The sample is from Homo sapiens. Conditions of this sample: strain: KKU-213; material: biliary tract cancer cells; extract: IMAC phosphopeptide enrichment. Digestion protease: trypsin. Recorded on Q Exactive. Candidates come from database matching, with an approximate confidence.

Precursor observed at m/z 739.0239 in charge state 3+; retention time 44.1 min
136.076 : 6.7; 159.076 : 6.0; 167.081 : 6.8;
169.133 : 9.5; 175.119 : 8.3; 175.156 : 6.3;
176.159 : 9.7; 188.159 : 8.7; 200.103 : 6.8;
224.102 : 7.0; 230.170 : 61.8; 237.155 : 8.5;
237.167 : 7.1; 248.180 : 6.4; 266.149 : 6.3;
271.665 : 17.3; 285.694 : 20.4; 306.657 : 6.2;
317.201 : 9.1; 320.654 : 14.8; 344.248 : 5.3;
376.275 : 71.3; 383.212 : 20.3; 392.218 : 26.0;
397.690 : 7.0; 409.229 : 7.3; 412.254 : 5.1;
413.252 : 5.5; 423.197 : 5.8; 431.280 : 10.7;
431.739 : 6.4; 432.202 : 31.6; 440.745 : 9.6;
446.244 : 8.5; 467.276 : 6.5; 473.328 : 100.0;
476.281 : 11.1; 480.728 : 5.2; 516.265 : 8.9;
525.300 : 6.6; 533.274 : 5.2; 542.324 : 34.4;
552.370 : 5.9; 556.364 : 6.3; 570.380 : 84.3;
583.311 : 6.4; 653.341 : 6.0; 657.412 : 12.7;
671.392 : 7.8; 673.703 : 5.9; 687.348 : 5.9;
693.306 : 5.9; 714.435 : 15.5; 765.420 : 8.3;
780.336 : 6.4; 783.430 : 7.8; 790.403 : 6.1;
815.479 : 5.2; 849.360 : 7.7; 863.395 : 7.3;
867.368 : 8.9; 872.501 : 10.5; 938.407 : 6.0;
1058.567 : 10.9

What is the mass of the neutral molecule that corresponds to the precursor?
In daltons, 2214.050, from (m/z − 1.00728) × 3.

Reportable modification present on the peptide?
Yes, the following: a TMT 6/10/11-plex tag on the N-terminus, phosphorylation on S3, phosphorylation on S6 and a TMT 6/10/11-plex tag on K17.

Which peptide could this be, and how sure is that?
[TMT6plex]-SRS[Phospho]PGS[Phospho]PVGEGTGSPPK[TMT6plex], 98%

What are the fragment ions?
int(GT) (159.076), whole tag (230.170), b2 2+ (237.155), y2 2+ (237.167), b3-H3PO4 2+ (271.665), y3 2+ (285.694), b1 (317.201), b3 2+ (320.654), y1 (376.275), b5 2+ (397.690), b6-H3PO4 2+ (432.202), y2 (473.328), b7-H3PO4 2+ (480.728), b3-H3PO4 (542.324), y3-H2O (552.370), y3 (570.380), y4 (657.412), y5 (714.435), y6 (815.479), b6-H3PO4 (863.395), y7 (872.501), y9 (1058.567)

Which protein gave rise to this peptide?
Alpha-adducin (ADD1, P35611), residues 353 to 369.

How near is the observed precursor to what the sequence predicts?
The expected m/z is 739.0236, making the error +0.4 ppm.

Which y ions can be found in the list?
y1, y2, y3, y4, y5, y6, y7 and y9.

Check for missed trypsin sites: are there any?
The chain stayed uncut after R2, which makes 1.